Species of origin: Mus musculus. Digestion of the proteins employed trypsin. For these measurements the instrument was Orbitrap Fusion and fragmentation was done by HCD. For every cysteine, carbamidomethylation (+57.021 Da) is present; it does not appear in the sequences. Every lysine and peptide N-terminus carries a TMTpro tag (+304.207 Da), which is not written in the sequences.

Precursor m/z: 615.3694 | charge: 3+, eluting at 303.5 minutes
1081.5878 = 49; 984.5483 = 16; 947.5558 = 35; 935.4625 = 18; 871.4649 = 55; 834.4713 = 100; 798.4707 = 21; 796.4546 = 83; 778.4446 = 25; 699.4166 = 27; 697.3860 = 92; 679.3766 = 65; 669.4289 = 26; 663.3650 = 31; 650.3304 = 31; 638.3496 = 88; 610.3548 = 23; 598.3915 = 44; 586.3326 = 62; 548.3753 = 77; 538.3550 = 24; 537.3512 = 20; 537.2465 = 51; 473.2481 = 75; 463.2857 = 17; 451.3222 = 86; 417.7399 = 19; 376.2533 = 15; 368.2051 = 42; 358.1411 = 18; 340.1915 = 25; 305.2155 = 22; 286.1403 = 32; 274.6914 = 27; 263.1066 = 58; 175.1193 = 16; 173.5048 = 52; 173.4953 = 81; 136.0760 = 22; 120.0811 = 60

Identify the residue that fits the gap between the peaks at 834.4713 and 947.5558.
It works out to 113.0845, which fits leucine or isoleucine (L/I) (residue mass 113.0841).

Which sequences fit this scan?
DFAPVIVEAFK (confidence 90%)

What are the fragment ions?
120.0811 (immonium F) | 305.2155 (whole tag) | 451.3222 (y1) | 598.3915 (y2) | 610.3548 (a3) | 638.3496 (b3) | 669.4289 (y3) | 798.4707 (y4) | 834.4713 (b5) | 947.5558 (b6)